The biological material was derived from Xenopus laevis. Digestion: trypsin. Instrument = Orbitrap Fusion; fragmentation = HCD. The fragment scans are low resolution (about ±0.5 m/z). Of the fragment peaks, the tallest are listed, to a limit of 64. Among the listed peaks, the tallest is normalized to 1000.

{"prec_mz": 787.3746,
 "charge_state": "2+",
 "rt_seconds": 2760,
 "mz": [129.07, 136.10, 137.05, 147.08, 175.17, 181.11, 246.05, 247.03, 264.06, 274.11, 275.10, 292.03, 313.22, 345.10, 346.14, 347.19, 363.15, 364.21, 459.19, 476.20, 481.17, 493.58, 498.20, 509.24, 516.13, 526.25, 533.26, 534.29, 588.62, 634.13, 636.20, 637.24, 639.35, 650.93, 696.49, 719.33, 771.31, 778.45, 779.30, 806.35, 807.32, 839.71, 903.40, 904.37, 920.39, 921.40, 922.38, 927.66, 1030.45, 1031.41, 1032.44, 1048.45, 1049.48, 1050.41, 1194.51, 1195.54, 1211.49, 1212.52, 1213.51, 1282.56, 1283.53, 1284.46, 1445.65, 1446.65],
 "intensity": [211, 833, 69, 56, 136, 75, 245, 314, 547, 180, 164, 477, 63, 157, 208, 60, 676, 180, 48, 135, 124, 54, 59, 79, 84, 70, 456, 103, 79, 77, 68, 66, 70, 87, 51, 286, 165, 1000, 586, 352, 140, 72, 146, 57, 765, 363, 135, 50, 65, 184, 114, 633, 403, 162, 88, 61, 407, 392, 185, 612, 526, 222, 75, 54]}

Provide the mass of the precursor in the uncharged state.
1572.735 Da; that is (m/z − 1.00728) times 2.

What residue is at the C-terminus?
Arginine (R).

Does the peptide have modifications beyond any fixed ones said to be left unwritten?
No modifications to list.

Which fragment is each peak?
  778.45 prec-H2O++
  136.10 immonium Y
  920.39 y8
  363.15 y3 or b3
  1048.45 y9
  1282.56 y11
  264.06 a2
  1283.53 y11 13C
  292.03 b2
  533.26 y5
  1211.49 y10
  1049.48 y9 13C
  1212.52 y10 13C
  921.40 y8 13C
  806.35 y7
  719.33 y6
  346.14 y3-NH3 or b3-NH3
  1031.41 y9-NH3
  274.11 b2-H2O
  345.10 b3-H2O or y3-H2O
  903.40 y8-NH3
  807.32 y7 13C
  175.17 y1
  476.20 y4
  1032.44 y9-NH3 13C
  534.29 y5 13C
  1194.51 b10-NH3 or y10-NH3
  509.24 b4-NH3
  1445.65 y12
  526.25 b4
  636.20 b5-H2O
  1030.45 y9-H2O
  498.20 a4
  904.37 y8-NH3 13C
  1446.65 y12 13C
  459.19 y4-NH3

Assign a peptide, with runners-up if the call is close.
1. QYAYQNSWGLSTR	0.99